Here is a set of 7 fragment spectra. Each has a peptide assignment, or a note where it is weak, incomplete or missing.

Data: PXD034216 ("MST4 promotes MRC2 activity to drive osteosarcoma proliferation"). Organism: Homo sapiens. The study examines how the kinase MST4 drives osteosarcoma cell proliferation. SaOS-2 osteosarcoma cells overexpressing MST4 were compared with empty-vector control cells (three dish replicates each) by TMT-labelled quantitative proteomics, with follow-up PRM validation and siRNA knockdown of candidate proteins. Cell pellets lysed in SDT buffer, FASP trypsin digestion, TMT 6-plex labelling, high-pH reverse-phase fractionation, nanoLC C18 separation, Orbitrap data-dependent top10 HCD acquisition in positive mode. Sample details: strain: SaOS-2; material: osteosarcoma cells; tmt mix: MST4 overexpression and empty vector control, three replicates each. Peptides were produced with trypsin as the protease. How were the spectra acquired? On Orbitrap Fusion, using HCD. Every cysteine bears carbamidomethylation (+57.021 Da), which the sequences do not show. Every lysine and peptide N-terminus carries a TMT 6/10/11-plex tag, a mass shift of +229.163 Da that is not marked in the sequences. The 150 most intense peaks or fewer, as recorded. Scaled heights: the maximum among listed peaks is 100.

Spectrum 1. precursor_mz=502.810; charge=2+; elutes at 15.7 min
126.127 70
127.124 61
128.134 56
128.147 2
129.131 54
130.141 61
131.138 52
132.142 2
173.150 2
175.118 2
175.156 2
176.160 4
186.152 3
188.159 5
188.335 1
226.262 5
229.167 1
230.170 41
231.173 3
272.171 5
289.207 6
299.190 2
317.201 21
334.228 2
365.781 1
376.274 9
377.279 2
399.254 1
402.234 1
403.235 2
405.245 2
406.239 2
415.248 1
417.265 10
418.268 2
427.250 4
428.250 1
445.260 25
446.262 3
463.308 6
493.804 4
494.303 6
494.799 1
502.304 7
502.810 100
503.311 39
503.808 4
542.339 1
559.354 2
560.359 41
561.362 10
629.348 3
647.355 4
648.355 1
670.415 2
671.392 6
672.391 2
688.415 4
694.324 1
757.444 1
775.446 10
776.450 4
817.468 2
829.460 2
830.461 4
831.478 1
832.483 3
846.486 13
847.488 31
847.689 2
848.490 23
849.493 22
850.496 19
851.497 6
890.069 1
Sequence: unidentified

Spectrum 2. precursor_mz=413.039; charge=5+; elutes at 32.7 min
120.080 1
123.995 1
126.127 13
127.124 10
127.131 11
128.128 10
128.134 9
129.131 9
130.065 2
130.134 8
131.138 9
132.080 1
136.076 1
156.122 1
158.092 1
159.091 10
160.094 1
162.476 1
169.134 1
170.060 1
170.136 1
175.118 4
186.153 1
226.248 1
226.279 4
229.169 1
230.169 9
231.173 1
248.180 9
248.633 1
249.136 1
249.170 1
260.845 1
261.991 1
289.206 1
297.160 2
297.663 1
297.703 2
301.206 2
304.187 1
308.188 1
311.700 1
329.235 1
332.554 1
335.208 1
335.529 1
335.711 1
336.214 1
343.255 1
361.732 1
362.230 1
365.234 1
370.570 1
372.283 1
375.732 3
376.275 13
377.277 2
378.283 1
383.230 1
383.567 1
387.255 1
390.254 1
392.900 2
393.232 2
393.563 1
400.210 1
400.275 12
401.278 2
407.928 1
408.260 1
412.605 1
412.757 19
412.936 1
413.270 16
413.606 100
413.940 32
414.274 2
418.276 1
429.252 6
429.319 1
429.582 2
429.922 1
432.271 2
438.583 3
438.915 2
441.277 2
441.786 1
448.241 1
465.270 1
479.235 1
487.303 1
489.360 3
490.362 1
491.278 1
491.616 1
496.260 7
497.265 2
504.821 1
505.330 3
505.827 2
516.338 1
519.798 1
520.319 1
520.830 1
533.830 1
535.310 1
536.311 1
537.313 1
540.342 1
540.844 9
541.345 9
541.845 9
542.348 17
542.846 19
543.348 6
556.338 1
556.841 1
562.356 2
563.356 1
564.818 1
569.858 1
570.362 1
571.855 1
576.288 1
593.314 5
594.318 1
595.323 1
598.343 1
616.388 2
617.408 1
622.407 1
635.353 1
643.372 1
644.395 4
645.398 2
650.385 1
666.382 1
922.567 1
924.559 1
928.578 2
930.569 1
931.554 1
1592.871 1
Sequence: unidentified

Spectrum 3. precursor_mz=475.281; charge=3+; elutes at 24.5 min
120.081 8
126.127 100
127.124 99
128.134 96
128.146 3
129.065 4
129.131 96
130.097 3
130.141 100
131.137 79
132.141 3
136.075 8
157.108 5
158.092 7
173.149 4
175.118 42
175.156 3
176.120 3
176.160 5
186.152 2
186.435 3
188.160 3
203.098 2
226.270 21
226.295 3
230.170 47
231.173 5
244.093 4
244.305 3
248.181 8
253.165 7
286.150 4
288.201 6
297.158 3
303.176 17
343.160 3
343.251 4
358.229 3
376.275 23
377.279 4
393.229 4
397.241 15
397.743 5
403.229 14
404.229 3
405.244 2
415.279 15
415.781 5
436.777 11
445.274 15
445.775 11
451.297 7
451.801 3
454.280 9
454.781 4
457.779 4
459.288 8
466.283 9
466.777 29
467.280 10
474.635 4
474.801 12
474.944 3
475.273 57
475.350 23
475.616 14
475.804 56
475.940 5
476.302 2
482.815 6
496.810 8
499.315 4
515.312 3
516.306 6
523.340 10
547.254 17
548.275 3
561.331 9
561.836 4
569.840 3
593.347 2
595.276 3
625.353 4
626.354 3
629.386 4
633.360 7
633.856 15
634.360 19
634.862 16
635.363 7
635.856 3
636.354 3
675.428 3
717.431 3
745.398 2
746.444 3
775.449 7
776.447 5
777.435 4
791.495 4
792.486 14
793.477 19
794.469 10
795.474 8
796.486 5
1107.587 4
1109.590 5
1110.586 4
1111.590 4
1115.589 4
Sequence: LKEYEQR
Confidence: 0.70
Competing matches: -
Fragment matches: {"126.127": "tag reporter", "127.124": "tag reporter", "128.134": "tag reporter", "129.131": "tag reporter", "130.141": "tag reporter", "131.137": "tag reporter", "132.141": "tag reporter isotope", "136.075": "imm. Y", "157.108": "y1-H2O+", "158.092": "y1-NH3+", "175.118": "y1+", "176.120": "y1+ isotope", "230.170": "tag ion", "231.173": "tag ion isotope", "286.150": "y2-NH3+", "303.176": "y2+", "343.251": "b1+", "415.279": "b3++", "415.781": "b3++ isotope", "496.810": "b4++", "561.331": "b5++", "561.836": "b5++ isotope", "595.276": "y4+", "625.353": "b6++"}

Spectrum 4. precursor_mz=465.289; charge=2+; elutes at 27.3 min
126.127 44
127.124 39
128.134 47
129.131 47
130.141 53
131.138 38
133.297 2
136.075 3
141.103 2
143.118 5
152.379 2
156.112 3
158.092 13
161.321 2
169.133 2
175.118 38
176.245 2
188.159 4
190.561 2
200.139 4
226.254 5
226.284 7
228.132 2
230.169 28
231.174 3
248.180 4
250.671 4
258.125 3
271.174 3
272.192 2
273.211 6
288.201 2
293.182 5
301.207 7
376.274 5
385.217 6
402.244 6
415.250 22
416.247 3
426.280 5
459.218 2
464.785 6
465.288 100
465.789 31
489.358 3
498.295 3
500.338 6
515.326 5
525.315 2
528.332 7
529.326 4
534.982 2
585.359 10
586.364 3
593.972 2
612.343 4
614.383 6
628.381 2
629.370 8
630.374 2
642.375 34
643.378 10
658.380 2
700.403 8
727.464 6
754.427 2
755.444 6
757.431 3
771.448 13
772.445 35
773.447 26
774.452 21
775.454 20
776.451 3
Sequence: ANIGGLR
Confidence: 0.90
Competing matches: -
Intensity explained: 72%; Backbone bonds with an ion: 6 of 6; Protein: Mitochondrial tRNA-specific 2-thiouridylase 1 (TRMU, O75648); Taxon: Homo sapiens; Order not shown by the fragments: none
Fragment matches: {"126.127": "tag reporter", "127.124": "tag reporter", "128.134": "tag reporter", "129.131": "tag reporter", "130.141": "tag reporter", "131.138": "tag reporter", "158.092": "y1-NH3+", "175.118": "y1+", "200.139": "int(NI-CO)", "228.132": "int(NI)", "230.169": "tag ion", "231.174": "tag ion isotope", "271.174": "y2-NH3+", "273.211": "a1+", "288.201": "y2+", "301.207": "b1+", "385.217": "y4-NH3+", "402.244": "y4+", "415.250": "b2+", "465.288": "prec++", "465.789": "prec++ isotope", "500.338": "a3+", "515.326": "y5+", "528.332": "b3+", "585.359": "b4+", "586.364": "b4+ isotope", "612.343": "y6-NH3+", "614.383": "a5+", "629.370": "y6+", "630.374": "y6+ isotope", "642.375": "b5+", "643.378": "b5+ isotope"}

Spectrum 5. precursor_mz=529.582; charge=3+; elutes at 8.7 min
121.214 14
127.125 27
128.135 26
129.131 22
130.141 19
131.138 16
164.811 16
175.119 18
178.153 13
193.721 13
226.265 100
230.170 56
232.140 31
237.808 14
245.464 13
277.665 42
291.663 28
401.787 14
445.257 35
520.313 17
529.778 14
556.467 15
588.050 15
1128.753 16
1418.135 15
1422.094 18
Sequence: unidentified

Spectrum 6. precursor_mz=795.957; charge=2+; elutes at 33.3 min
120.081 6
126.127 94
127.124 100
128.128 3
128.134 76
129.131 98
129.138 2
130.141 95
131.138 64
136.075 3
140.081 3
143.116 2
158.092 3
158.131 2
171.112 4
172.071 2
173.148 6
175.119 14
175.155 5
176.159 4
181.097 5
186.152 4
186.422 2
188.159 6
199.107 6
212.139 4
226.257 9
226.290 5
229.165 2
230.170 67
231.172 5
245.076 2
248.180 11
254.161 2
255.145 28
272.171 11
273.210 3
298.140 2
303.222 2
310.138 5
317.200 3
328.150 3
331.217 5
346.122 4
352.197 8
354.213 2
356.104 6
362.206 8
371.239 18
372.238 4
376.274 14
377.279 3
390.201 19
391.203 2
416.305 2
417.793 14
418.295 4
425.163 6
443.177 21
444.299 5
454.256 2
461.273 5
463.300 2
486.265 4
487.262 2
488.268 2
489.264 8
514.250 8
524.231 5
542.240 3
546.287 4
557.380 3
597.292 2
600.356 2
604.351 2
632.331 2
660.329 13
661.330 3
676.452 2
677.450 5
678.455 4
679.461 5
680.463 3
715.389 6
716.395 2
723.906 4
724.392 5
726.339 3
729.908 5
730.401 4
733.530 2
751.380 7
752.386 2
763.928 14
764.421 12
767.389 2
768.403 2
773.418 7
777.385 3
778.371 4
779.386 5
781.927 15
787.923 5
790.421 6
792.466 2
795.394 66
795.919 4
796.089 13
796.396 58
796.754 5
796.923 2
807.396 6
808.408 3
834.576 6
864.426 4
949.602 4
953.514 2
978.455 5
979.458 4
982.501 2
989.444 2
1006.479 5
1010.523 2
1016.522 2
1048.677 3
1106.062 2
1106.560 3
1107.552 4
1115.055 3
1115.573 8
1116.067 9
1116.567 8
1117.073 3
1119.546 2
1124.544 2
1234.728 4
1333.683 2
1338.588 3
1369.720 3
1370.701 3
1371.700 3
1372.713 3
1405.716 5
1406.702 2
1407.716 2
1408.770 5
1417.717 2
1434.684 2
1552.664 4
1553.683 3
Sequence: no confident match

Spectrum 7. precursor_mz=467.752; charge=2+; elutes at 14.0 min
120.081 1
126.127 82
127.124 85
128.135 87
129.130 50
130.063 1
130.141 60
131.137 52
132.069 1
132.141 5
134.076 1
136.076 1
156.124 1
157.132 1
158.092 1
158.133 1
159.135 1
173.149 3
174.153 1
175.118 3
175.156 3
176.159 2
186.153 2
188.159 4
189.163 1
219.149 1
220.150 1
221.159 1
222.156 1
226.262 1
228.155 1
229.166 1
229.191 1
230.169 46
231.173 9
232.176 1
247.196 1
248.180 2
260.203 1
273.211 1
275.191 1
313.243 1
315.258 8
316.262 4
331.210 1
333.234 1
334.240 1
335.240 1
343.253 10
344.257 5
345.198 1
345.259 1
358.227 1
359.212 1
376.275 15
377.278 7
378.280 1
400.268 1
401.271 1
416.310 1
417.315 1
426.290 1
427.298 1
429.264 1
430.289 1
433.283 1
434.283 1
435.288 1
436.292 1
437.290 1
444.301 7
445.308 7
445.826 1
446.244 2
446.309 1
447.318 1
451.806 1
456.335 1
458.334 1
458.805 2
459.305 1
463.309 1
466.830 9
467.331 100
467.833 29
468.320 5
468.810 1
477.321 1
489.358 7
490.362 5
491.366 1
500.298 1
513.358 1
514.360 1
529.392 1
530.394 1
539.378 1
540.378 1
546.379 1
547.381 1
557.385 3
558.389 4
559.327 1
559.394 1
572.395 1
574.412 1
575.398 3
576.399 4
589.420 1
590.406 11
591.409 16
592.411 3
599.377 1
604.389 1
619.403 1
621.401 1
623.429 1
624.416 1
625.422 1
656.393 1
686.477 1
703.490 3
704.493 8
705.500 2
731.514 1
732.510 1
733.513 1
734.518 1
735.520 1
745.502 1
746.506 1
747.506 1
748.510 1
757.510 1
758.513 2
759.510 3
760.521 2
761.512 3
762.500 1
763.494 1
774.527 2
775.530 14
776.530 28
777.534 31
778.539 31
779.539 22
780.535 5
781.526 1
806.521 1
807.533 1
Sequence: no confident match